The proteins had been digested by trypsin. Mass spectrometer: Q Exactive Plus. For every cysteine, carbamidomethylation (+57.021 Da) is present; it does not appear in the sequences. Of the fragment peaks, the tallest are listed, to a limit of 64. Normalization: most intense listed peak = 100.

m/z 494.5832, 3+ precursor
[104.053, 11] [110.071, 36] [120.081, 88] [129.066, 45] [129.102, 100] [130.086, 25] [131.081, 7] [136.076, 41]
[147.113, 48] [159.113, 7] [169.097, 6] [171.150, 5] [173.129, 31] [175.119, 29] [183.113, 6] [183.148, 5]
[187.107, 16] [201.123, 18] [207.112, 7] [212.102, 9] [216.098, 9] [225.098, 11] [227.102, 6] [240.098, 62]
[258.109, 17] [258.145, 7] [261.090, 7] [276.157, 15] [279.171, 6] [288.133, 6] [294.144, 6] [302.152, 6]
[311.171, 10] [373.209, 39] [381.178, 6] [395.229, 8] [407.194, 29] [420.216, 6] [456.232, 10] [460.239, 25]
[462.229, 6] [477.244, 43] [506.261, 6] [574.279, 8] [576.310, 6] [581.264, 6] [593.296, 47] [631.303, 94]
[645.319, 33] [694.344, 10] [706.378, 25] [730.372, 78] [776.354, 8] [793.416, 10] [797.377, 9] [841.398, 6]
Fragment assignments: 147.113 -> y1 +K, 276.157 -> y2 +E, 407.194 -> y3 +M, 506.261 -> y4 +V, 593.296 -> y5 +S, 706.378 -> y6 +L, 645.319 -> b6, 776.354 -> b7 +M, 129.102 -> y1-H2O, 130.086 -> y1-NH3, 258.145 -> y2-H2O, 104.053 -> Imm-M
Shortlist: {"VKSSQDMLSVMEK": "confident, 99%"}
Molecular formula: C61H108N16O22S2
Calculated mass: 1480.7266 Da
Intensity explained: 29%
Backbone bonds with an ion: 7 of 12
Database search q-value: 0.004
Precursor neutral mass: 1480.728 Da
Order taken from the database: V1-D6
Probably co-isolated: SQIHDIVLVGGSTR, 3+, precursor 494.61. Ions: 175.119 -> y1, 216.098 -> b2, 420.216 -> y4, 477.244 -> y5, 576.310 -> y6, 581.264 -> b5, 793.416 -> b7